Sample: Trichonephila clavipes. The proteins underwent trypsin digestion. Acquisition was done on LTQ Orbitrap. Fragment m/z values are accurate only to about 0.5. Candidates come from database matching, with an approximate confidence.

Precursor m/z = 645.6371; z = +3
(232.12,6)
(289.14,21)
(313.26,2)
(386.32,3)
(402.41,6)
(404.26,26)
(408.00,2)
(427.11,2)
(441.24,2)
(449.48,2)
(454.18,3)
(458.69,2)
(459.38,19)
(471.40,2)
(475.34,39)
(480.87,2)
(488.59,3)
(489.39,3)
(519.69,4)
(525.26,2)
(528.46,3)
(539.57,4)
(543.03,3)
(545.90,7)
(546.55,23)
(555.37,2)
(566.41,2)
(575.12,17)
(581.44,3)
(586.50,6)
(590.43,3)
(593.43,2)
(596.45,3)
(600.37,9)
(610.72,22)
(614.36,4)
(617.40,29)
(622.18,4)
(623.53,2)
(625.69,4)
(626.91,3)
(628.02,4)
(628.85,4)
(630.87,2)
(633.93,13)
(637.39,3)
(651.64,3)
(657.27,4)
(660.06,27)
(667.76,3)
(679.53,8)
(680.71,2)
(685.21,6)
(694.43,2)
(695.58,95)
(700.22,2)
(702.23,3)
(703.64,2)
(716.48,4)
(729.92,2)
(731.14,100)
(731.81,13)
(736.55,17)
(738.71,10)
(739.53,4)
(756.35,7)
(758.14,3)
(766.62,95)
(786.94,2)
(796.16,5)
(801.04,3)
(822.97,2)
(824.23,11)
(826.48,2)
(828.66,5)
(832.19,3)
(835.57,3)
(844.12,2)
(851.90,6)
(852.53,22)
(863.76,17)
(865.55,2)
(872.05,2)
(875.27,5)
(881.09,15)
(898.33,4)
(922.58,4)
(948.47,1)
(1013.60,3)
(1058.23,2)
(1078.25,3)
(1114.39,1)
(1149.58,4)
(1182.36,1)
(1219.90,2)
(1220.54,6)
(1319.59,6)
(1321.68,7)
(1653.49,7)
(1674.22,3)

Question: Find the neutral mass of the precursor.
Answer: The calculation (m/z − 1.00728) × 3 returns 1933.889 Da.

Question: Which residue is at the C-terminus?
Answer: Arginine (R).

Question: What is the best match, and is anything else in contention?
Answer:
* GGASGAAAAAAAADGEGGYGGLGR (secure)

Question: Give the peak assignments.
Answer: 232.12 (y2), 402.41 (y4), 459.38 (y5), 590.43 (y13++), 596.45 (b9-H2O), 600.37 (b16++), 614.36 (b9), 628.85 (b17++), 679.53 (y7), 680.71 (y7 isotope), 736.55 (y8), 738.71 (b19++ or b11-H2O), 756.35 (b11), 796.16 (b21++), 832.19 (y20++), 852.53 (b22++), 865.55 (y9), 881.09 (b23++), 922.58 (y10), 1013.60 (b14), 1321.68 (y15)

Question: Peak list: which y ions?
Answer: y2, y4, y5, y7, y8, y9, y10, y13, y15 and y20.

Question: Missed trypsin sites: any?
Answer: None were missed.

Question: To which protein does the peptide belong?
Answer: Major ampullate spidroin 3B variant 3 (MaSp3B3, A0A8X6WIM3), residues 2540 to 2563.

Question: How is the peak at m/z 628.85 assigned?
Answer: The ion b17++ accounts for m/z 628.85: the first 17 residues (GGASGAAAAAAAADGEG), charge 2+.